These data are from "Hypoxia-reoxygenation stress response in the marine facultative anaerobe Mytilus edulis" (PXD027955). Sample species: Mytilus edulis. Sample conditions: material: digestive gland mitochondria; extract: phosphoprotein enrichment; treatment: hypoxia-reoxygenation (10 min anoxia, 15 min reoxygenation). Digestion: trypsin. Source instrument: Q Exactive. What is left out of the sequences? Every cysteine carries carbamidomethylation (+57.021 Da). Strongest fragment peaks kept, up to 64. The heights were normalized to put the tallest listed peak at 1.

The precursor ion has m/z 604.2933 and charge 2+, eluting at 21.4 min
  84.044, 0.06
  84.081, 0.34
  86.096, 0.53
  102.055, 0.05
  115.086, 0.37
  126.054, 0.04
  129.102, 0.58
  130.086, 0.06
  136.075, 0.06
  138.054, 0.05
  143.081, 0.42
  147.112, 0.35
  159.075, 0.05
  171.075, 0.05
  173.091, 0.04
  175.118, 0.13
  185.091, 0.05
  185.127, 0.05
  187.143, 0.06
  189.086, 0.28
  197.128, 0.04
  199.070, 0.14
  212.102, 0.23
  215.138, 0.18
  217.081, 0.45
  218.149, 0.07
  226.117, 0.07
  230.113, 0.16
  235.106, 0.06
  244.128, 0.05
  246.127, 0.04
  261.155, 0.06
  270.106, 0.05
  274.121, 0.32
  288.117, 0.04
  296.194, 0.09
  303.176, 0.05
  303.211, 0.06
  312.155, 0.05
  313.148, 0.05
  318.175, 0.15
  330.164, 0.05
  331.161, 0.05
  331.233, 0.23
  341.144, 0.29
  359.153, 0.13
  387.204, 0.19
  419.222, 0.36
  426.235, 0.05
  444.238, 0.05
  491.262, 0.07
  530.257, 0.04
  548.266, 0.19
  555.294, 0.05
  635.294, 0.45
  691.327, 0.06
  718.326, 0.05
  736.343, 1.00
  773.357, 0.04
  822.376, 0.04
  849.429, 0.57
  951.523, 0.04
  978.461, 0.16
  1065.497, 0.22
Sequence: AASEITSETGNK (high)
PTMs: none
Formula: C48H82N14O22
Theoretical neutral mass: 1206.5728 Da
Error: -0.6 ppm
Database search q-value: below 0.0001
Protein match: DECR1 (MEDL_25847, A0A8S3S4K5)
Measured neutral mass: 1206.572 Da
Fragment matches:
84.044	Imm-E-H2O
84.081	Imm-K-NH3
86.096	Imm-L/I
102.055	Imm-E
115.086	a(2)+
129.102	y(1)-H2O+
130.086	y(1)-NH3+
143.081	b(2)+
147.112	y(1)+
159.075	internal-AS
171.075	internal-TS-H2O
187.143	internal-IT-CO
189.086	internal-TS
197.128	internal-IT-H2O
199.070	internal-SE-H2O
212.102	b(3)-H2O+
215.138	internal-IT
217.081	internal-SE
230.113	b(3)+
244.128	y(2)-NH3+
261.155	y(2)+
270.106	internal-ASE-H2O
288.117	internal-ASE
312.155	internal-SEI-H2O
318.175	y(3)+
330.164	internal-SEI
331.161	a(4)+
341.144	b(4)-H2O+
359.153	b(4)+
419.222	y(4)+
530.257	y(5)-H2O+
548.266	y(5)+
635.294	y(6)+
718.326	y(7)-H2O+
736.343	y(7)+
849.429	y(8)+
978.461	y(9)+
1065.497	y(10)+